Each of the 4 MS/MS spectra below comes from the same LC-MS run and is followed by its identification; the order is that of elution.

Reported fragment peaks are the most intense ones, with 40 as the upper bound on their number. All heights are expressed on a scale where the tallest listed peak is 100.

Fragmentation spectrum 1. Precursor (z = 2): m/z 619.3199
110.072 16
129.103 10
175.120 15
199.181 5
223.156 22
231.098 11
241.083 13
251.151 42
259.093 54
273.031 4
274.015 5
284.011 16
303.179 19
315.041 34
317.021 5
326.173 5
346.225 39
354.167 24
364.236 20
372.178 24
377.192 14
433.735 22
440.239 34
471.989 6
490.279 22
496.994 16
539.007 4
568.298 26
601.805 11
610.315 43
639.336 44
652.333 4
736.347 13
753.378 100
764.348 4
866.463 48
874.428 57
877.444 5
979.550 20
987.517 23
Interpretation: EELLNAQHQR - 99%
Calculated monoisotopic mass: 1236.6211 Da; Error: +3.3 ppm; Cleavages seen: 8 of 9; From protein: Coiled-coil domain-containing protein 91 (CCDC91, Q7Z6B0); Organism: Homo sapiens
Peak annotations: 175.120 -> y1, 303.179 -> y2, 440.239 -> y3, 568.298 -> y4, 639.336 -> y5, 753.378 -> y6, 377.192 -> y6^2, 866.463 -> y7, 433.735 -> y7^2, 979.550 -> y8, 490.279 -> y8^2, 259.093 -> b2, 372.178 -> b3, 736.347 -> y6-NH3, 241.083 -> b2-H2O, 354.167 -> b3-H2O, 652.333 -> b6-H2O, 231.098 -> a2, 610.315 -> parent-H2O^2, 110.072 -> Imm-H

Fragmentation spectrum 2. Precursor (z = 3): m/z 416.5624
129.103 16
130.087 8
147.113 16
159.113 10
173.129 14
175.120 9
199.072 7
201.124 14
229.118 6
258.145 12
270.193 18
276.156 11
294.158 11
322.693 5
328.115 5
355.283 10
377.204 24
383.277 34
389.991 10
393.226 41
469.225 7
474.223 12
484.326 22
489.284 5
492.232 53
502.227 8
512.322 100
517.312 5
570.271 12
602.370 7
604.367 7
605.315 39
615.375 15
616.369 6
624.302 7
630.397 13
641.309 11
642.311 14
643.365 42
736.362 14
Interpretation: RLLEMLDTEK - 99%
Calculated monoisotopic mass: 1246.6591 Da; Error: +5.0 ppm; Cleavages seen: 8 of 9; From protein: Coiled-coil domain-containing protein 91 (CCDC91, Q7Z6B0); Organism: Homo sapiens
Peak annotations: 147.113 -> y1, 276.156 -> y2, 377.204 -> y3, 492.232 -> y4, 605.315 -> y5, 736.362 -> y6, 270.193 -> b2, 383.277 -> b3, 512.322 -> b4, 643.365 -> b5, 129.103 -> y1-H2O, 130.087 -> y1-NH3, 258.145 -> y2-H2O, 474.223 -> y4-H2O, 294.158 -> y5-H2O^2, 355.283 -> a3, 484.326 -> a4, 201.124 -> int. LD-CO, 229.118 -> int. LD

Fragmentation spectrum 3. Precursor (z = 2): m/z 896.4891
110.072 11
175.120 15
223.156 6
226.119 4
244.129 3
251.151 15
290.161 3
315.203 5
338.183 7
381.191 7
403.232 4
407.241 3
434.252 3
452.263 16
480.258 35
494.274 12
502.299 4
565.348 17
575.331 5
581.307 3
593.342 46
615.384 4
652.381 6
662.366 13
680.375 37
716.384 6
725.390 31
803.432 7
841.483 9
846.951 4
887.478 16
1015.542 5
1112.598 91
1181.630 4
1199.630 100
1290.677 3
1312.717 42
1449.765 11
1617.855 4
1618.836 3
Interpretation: VSGVHLSPSSPEIVLDR - 99%
Calculated monoisotopic mass: 1790.9527 Da; Error: +6.1 ppm; Cleavages seen: 13 of 16; From protein: Coiled-coil domain-containing protein 91 (CCDC91, Q7Z6B0); Organism: Homo sapiens
Peak annotations: 175.120 -> y1, 403.232 -> y3, 502.299 -> y4, 615.384 -> y5, 841.483 -> y7, 1015.542 -> y9, 1112.598 -> y10, 1199.630 -> y11, 1312.717 -> y12, 1449.765 -> y13, 725.390 -> y13^2, 803.432 -> y15^2, 846.951 -> y16^2, 244.129 -> b3, 480.258 -> b5, 593.342 -> b6, 680.375 -> b7, 1290.677 -> b13, 1617.855 -> b16, 1181.630 -> y11-H2O, 716.384 -> y13-H2O^2, 226.119 -> b3-H2O, 575.331 -> b6-H2O, 662.366 -> b7-H2O, 452.263 -> a5, 565.348 -> a6, 652.381 -> a7, 887.478 -> parent-H2O^2, 223.156 -> int. HL-CO, 251.151 -> int. HL, 338.183 -> int. HLS, 381.191 -> int. SGVH, 407.241 -> int. GVHL, 110.072 -> Imm-H

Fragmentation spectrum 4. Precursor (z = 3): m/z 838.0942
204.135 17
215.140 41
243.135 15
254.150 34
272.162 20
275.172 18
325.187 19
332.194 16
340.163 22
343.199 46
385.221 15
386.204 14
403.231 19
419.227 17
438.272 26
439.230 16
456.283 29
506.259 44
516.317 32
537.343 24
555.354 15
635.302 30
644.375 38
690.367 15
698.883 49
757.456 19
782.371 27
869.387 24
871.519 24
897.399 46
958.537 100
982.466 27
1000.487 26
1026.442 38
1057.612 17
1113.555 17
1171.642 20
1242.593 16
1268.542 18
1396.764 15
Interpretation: GTIALVDDSEDPGANVSNIQLQQK - 99%
Calculated monoisotopic mass: 2511.2453 Da; Error: +6.2 ppm; Cleavages seen: 13 of 23; From protein: Coiled-coil domain-containing protein 91 (CCDC91, Q7Z6B0); Organism: Homo sapiens
Peak annotations: 275.172 -> y2, 403.231 -> y3, 516.317 -> y4, 644.375 -> y5, 757.456 -> y6, 958.537 -> y8, 1057.612 -> y9, 1171.642 -> y10, 1396.764 -> y13, 698.883 -> y13^2, 272.162 -> b3, 343.199 -> b4, 456.283 -> b5, 555.354 -> b6, 385.221 -> y3-H2O, 386.204 -> y3-NH3, 690.367 -> y13-NH3^2, 254.150 -> b3-H2O, 325.187 -> b4-H2O, 438.272 -> b5-H2O, 537.343 -> b6-H2O, 215.140 -> int. TI, 340.163 -> int. PGAN, 439.230 -> int. PGANV

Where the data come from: The sample originates from Homo sapiens. Precursor fragmentation: HCD.